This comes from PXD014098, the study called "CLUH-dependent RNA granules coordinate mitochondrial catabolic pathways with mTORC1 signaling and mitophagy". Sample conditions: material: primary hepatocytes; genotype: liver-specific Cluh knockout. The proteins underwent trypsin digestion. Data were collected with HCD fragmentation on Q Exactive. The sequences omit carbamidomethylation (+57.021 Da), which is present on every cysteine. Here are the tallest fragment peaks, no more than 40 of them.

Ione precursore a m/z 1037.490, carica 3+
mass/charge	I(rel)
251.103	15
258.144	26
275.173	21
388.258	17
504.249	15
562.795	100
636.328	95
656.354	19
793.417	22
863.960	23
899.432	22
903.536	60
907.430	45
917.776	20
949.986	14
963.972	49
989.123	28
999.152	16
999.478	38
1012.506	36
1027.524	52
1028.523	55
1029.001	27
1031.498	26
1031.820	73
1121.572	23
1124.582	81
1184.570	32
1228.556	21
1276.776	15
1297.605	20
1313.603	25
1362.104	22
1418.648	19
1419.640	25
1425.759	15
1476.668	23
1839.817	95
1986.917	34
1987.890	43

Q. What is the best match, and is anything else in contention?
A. DYTYSRLLGDEYTFDFPPHHHMIQK
Assignment confidence: near certain

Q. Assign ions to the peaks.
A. y2 +QK at 275.173 | y3 +I at 388.258 | y5 +HM at 656.354 | y6 +H at 793.417 | y8 +PH at 1027.524 | y9 +P at 1124.582 | y9++ at 562.795 | y10++ +F at 636.328 | y24+++ at 999.152 | b7 at 899.432 | b8 +L at 1012.506 | b10 +GD at 1184.570 | b11 +E at 1313.603 | b12 +Y at 1476.668 | b15 +TFD at 1839.817 | b22++ at 1362.104 | b23++ +I at 1418.648 | y2-NH3 at 258.144 | a2 at 251.103 | prec-H2O+++ at 1031.498 | prec-NH3+++ at 1031.820 | y24+++ M+1 at 999.478 | y8 M+1 at 1028.523